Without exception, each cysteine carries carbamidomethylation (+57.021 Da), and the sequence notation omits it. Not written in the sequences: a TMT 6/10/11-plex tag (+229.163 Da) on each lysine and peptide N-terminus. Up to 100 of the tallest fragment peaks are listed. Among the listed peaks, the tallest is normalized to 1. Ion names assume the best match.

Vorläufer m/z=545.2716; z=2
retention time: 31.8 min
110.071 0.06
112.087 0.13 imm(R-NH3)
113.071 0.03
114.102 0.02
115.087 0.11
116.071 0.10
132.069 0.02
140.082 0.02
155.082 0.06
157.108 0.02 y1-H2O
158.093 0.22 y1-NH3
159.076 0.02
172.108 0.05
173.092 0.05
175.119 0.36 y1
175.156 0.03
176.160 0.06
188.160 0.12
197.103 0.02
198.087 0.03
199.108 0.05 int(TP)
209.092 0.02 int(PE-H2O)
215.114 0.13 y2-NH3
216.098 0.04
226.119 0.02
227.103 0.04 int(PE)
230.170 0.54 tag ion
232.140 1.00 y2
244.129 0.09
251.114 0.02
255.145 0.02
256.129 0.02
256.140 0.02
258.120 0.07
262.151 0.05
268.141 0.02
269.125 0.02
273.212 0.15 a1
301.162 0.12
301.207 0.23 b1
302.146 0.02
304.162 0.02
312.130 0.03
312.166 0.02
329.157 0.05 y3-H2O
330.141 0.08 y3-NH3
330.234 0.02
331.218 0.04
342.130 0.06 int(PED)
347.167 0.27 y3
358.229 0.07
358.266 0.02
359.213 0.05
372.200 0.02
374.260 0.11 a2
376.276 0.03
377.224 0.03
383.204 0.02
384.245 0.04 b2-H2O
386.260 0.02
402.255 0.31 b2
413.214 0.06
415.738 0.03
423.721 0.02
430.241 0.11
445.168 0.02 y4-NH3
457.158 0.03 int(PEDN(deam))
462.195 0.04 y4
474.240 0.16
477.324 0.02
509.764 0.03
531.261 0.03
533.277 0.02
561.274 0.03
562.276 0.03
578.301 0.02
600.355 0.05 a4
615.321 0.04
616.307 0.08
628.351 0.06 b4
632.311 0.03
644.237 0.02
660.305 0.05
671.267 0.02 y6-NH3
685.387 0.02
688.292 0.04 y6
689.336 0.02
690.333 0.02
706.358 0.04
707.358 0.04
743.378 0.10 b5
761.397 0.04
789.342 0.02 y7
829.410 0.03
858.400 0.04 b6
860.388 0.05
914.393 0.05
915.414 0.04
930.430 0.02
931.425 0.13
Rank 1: ATPEDN(deam)GR
Reliability: 0.99
Monoisotopic mass: 1088.5301 Da; Precursor mass error: -1.3 ppm; Cleavages seen: 6 of 7; Protein: Intercellular adhesion molecule 1 (ICAM1, P05362); Residues: 360-367; Species: Homo sapiens; Neutral mass: 1088.529 Da; Order not fixed by the main ion series: P3-E4

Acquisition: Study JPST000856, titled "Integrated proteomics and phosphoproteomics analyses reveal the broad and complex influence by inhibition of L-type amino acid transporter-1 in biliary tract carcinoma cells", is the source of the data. Biological source: Homo sapiens. Sample details: strain: KKU-100; material: biliary tract cancer cells; extract: whole proteome. enzyme=trypsin. Data were collected on Q Exactive.